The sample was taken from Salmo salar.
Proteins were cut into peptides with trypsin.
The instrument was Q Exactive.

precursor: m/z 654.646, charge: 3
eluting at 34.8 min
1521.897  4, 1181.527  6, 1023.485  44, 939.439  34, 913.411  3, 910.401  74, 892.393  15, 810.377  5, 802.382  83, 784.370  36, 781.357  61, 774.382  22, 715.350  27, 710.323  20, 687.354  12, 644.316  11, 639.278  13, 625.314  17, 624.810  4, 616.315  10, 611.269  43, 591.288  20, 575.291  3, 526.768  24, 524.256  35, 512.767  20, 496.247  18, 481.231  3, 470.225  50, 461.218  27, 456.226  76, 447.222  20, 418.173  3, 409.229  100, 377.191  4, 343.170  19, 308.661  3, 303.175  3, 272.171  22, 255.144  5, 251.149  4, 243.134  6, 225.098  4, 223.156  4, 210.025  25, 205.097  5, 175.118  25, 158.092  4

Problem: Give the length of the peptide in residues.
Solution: It contains 18 residues.

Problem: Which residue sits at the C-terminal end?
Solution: Arginine, written R.

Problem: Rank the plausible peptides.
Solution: ADRPGFASHLEAADDHPR
How sure: 99%

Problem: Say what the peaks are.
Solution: 158.092 [y1-NH3] | 175.118 [y1] | 205.097 [internal-GF] | 223.156 [internal-HL-CO] | 225.098 [internal-SH] | 243.134 [internal-LE] | 251.149 [internal-HL] | 255.144 [y2-NH3] | 272.171 [y2] | 343.170 [b3] | 409.229 [y3] | 461.218 [b9-H2O²⁺] | 470.225 [b9²⁺] | 524.256 [y4] | 526.768 [b10²⁺] | 591.288 [b11²⁺] | 616.315 [a6] | 639.278 [y5] | 644.316 [b6] | 687.354 [a7] | 710.323 [y6] | 715.350 [b7] | 774.382 [a8] | 781.357 [y7] | 784.370 [b8-H2O] | 802.382 [b8] | 810.377 [y15²⁺] | 892.393 [y8-H2O] | 910.401 [y8] | 939.439 [b9] | 1023.485 [y9]

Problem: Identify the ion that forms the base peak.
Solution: At m/z 409.229: y3, corresponding to the last 3 residues (HPR), charge 1+.